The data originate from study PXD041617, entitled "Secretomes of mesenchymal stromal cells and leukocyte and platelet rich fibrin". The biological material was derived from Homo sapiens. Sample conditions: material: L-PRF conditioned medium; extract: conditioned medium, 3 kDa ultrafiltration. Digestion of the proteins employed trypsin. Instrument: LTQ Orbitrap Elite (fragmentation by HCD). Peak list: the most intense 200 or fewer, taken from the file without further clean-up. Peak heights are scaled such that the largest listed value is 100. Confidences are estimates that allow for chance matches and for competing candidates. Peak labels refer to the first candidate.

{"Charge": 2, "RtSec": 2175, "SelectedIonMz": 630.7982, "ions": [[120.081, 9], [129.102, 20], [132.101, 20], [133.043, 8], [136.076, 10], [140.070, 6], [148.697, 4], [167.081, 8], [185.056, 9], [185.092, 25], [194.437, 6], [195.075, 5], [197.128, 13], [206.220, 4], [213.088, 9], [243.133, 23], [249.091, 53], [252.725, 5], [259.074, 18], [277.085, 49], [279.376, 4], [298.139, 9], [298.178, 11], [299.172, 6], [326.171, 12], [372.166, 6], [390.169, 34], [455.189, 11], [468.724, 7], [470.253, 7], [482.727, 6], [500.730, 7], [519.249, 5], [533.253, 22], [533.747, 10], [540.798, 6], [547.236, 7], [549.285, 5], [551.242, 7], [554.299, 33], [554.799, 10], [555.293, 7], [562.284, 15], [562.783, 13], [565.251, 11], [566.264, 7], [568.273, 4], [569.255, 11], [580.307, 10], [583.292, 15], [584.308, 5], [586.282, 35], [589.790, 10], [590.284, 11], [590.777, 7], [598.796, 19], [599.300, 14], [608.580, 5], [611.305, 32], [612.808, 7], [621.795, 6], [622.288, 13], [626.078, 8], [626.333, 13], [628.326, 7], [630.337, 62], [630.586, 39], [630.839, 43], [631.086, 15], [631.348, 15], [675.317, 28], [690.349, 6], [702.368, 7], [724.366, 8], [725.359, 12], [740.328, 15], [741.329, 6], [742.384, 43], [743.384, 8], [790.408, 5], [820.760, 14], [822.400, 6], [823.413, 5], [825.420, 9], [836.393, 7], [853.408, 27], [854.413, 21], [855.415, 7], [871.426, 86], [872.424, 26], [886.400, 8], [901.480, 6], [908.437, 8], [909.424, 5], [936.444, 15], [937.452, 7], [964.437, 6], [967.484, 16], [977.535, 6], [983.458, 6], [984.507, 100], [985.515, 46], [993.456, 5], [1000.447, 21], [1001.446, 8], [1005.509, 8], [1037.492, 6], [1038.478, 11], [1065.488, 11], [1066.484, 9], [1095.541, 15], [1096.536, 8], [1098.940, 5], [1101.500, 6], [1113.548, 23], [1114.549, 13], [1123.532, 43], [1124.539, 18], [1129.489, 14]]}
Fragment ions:
132.101: y1
586.282: y6
742.384: y7
871.426: y8
984.507: y9
1113.548: y10
277.085: b2
390.169: b3
675.317: b5
886.400: b8
1000.447: b9
500.730: b9^2
1129.489: b10
565.251: b10^2
243.133: y2-H2O
568.273: y6-H2O
569.255: y6-NH3
724.366: y7-H2O
725.359: y7-NH3
853.408: y8-H2O
967.484: y9-NH3
1095.541: y10-H2O
213.088: b2-CH4SO
259.074: b2-H2O
326.171: b3-CH4SO
1065.488: b10-CH4SO
249.091: a2
1101.500: a10
598.796: precursor-CH4SO^2
621.795: precursor-H2O^2
622.288: precursor-NH3^2
455.189: internal PGGNE
599.300: precursor-CH4SO^2 13C
743.384: y7 13C
854.413: y8-H2O 13C
855.415: y8-H2O 13C2
872.424: y8 13C
985.515: y9 13C
1001.446: b9 13C
1066.484: b10-CH4SO 13C
1096.536: y10-H2O 13C
1114.549: y10 13C
Possible identities:
1. M(+15.99)ELERPGGNEI: 0.99
Formula: C51H85N15O20S; Theoretical neutral mass: 1259.5816 Da; Precursor mass error: +0.2 ppm; Explained intensity: 51%; Cleavages seen: 8 of 10; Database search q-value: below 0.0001; From protein: Fibrinogen alpha chain (FGA, P02671); Residues: 259-269; Organism: Homo sapiens; Termini: one end was not made by the enzyme; Residues the ladder does not order: P6-G8